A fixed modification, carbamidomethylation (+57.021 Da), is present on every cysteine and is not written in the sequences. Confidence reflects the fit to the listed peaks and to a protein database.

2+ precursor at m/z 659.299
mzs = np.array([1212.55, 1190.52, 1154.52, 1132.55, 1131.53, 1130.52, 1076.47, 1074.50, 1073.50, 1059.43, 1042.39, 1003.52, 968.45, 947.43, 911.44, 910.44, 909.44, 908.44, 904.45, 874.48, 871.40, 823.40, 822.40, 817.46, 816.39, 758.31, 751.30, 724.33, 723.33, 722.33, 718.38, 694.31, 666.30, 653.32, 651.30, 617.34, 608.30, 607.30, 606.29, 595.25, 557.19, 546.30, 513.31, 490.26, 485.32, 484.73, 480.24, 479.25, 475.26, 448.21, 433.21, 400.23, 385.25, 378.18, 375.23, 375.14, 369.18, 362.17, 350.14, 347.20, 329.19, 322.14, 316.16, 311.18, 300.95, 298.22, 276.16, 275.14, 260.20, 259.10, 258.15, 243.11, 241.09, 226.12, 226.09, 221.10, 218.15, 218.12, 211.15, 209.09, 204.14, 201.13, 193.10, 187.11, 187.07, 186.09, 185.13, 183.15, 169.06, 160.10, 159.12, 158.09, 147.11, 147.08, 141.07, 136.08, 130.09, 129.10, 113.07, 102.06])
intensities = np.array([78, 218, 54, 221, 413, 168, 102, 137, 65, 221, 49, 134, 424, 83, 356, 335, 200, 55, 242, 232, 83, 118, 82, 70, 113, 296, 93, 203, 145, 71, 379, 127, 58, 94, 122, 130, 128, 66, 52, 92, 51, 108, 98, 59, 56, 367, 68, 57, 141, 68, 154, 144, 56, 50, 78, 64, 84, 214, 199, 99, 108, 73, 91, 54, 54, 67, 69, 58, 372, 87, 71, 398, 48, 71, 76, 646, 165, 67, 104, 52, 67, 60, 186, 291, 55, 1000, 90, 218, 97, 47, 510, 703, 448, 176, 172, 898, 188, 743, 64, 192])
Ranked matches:
1) YGEPIYM(ox)DDAK (very strong)
Modifications: oxidation on M7; Formula: C58H84N12O21S; Share of listed intensity explained: 33%; Bonds covered: 9 of 10; Protein match: 1-acyl-sn-glycerol-3-phosphate acyltransferase (plsC, A0A1D2KTF0); Residues: 161-171; Protein's organism: Brochothrix thermosphacta; Order taken from the database: none
Peaks accounted for:
147.11: y1
218.15: y2
448.21: y4
595.25: y5
758.31: y6
871.40: y7
968.45: y8
484.73: y8++
1154.52: y10
221.10: b2
350.14: b3
129.10: y1-H2O
130.09: y1-NH3
201.13: y2-NH3
316.16: y3-NH3
694.31: y6-CH4SO
904.45: y8-CH4SO
193.10: a2
322.14: a3
751.30: int. PIYM(ox)DD
102.06: E immonium
136.08: Y immonium

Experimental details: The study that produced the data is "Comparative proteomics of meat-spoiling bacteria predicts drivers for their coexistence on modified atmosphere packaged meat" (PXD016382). Experimental condition: material: bacterial cells; medium: meat simulation medium; time: exponential growth phase. Digestion: trypsin. For these measurements the instrument was Q Exactive HF-X and fragmentation was done by HCD.